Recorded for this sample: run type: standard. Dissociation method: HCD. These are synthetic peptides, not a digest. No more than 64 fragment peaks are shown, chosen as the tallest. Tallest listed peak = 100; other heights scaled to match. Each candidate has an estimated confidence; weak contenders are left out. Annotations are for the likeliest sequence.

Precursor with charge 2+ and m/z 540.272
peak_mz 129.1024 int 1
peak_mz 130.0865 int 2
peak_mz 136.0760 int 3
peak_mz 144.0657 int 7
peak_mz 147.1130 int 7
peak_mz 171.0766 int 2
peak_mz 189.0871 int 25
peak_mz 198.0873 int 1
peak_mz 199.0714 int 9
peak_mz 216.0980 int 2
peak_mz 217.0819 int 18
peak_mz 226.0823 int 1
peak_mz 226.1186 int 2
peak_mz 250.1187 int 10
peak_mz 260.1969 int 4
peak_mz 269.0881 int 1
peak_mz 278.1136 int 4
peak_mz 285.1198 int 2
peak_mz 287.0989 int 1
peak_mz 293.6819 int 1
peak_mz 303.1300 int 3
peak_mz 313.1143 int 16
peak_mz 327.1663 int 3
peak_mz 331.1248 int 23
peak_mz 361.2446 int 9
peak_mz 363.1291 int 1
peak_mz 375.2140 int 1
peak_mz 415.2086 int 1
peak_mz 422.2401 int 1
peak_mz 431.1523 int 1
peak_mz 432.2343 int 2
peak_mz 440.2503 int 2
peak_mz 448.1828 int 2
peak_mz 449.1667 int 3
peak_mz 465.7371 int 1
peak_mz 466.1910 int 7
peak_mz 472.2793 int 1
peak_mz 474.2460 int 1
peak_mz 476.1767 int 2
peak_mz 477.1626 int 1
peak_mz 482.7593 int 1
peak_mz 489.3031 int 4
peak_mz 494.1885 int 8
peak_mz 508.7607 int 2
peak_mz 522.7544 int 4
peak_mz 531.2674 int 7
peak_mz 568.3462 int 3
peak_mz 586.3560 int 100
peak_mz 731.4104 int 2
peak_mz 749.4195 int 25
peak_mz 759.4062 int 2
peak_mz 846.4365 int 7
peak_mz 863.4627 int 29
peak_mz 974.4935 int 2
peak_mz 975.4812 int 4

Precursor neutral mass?
1078.529 Da, the result of (m/z minus 1.00728) times 2.

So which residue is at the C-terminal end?
Residue: lysine (K).

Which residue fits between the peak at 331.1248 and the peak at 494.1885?
Gap 163.0637: tyrosine (Y), residue mass 163.0633.

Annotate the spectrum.
147.11 is y1 +K; 260.20 is y2 +L; 361.24 is y3 +T; 489.30 is y4 +Q; 586.36 is y5 +P; 293.68 is y5++; 749.42 is y6 +Y; 375.21 is y6++; 863.46 is y7 +N; 432.23 is y7++; 482.76 is y8++ +T; 217.08 is b2 +DT; 331.12 is b3 +N; 494.19 is b4 +Y; 129.10 is y1-H2O; 130.09 is y1-NH3; 472.28 is y4-NH3; 568.35 is y5-H2O; 731.41 is y6-H2O; 846.44 is y7-NH3; 474.25 is y8-NH3++; 199.07 is b2-H2O; 313.11 is b3-H2O; 476.18 is b4-H2O; 477.16 is b4-NH3; 189.09 is a2; 303.13 is a3; 466.19 is a4; 531.27 is prec-H2O++; 198.09 is internal-TN-H2O; 216.10 is internal-TN; 226.12 is internal-PQ; 250.12 is internal-NY-CO; 278.11 is internal-NY; 327.17 is internal-PQT; 440.25 is internal-PQTL; 136.08 is immonium Y

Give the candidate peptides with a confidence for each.
1. DTNYPQTLK [0.99]

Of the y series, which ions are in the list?
y1, y2, y3, y4, y5, y6, y7 and y8.

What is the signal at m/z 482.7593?
Peak m/z 482.7593 -> y8++: the last 8 residues (TNYPQTLK), charge 2+.